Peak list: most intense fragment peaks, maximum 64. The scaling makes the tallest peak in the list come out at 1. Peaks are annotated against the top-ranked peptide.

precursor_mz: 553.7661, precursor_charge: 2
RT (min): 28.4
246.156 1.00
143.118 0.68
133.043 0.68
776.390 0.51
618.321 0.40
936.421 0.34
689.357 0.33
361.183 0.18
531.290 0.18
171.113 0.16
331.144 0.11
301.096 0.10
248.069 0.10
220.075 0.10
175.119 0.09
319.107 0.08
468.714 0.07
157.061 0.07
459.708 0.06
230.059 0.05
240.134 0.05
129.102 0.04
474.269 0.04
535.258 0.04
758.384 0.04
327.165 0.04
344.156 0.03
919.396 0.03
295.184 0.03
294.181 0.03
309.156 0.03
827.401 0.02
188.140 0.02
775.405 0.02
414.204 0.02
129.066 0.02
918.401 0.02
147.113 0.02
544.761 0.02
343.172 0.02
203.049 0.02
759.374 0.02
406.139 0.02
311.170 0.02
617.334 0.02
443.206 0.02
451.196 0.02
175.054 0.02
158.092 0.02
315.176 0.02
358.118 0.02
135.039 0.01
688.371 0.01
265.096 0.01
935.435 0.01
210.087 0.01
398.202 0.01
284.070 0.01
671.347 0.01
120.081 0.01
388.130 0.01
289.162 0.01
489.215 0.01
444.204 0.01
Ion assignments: Imm-C(cam) at 133.043 | a_2 at 143.118 | y_1-NH3 at 158.092 | b_2 at 171.113 | y_1 at 175.119 | C(cam)S-CO internal at 220.075 | C(cam)S-H2O internal at 230.059 | y_2 at 246.156 | C(cam)S internal at 248.069 | C(cam)SA-H2O internal at 301.096 | C(cam)SA internal at 319.107 | b_3 at 331.144 | y_3-H2O at 343.172 | y_3-NH3 at 344.156 | y_3 at 361.183 | C(cam)SAS internal at 406.139 | y_9-H2O^2+ at 459.708 | y_9^2+ at 468.714 | y_4 at 474.269 | b_5 at 489.215 | y_5 at 531.290 | prec-H2O^2+ at 544.761 | y_6 at 618.321 | y_7-H2O at 671.347 | y_7 at 689.357 | y_8-H2O at 758.384 | y_8 at 776.390 | y_9-H2O at 918.401 | y_9-NH3 at 919.396 | y_9 at 936.421
Possible identities: {"GIC(cam)SASGLN(deam)AR": "firm, 99%"}
Monoisotopic mass: 1105.5186 Da
Precursor mass error: -0.9 ppm
Share of listed intensity explained: 88%
Bond coverage: 9 of 10
Taxon: Dicentrarchus labrax
Observed mass: 1105.518 Da
Order not shown by the fragments: G1-I2

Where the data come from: The sample originates from Dicentrarchus labrax. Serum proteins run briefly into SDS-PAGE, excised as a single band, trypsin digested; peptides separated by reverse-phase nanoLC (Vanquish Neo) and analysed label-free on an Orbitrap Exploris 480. Sample conditions: material: blood serum. Peptides were generated by digestion with trypsin. The instrument used was Orbitrap Exploris 480.